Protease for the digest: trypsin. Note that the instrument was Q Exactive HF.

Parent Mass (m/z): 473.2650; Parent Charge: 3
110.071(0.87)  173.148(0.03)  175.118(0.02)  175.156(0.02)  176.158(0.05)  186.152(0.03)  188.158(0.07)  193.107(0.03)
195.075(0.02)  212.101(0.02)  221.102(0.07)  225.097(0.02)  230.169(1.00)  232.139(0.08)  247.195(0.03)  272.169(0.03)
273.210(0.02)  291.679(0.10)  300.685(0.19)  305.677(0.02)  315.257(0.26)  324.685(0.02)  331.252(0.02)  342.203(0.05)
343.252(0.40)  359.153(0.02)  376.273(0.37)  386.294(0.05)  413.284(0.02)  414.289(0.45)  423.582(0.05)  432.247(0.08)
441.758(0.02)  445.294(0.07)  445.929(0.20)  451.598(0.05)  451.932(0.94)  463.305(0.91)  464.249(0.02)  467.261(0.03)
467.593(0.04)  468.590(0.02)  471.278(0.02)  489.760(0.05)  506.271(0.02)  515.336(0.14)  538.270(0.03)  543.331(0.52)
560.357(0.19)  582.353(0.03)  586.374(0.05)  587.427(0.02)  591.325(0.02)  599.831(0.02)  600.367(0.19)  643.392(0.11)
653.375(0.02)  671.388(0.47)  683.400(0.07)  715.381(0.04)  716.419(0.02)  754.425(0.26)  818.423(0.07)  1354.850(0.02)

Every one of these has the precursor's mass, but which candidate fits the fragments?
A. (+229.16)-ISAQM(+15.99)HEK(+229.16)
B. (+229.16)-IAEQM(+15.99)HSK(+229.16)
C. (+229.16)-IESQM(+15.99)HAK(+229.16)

(B)
In terms of matched b and y ions, the counts are 3 for A, 10 for B and 3 for C.

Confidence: 99%
Identified fragments:
* 110.07 = immonium H
* 225.10 = internal HS
* 230.17 = cleaved tag
* 291.68 = y3-H2O++
* 300.69 = y3++
* 315.26 = a1
* 343.25 = b1
* 376.27 = y1
* 386.29 = a2
* 414.29 = b2
* 445.29 = y2-H2O
* 451.93 = parent-CH4SO+++
* 463.31 = y2
* 467.26 = parent-H2O+++
* 467.59 = parent-NH3+++
* 506.27 = y7-CH4SO++
* 515.34 = a3
* 538.27 = y7++
* 543.33 = b3
* 582.35 = y3-H2O
* 600.37 = y3
* 643.39 = a4
* 653.38 = b4-H2O
* 671.39 = b4
* 683.40 = y4-CH4SO
* 754.43 = b5-CH4SO
* 818.42 = b5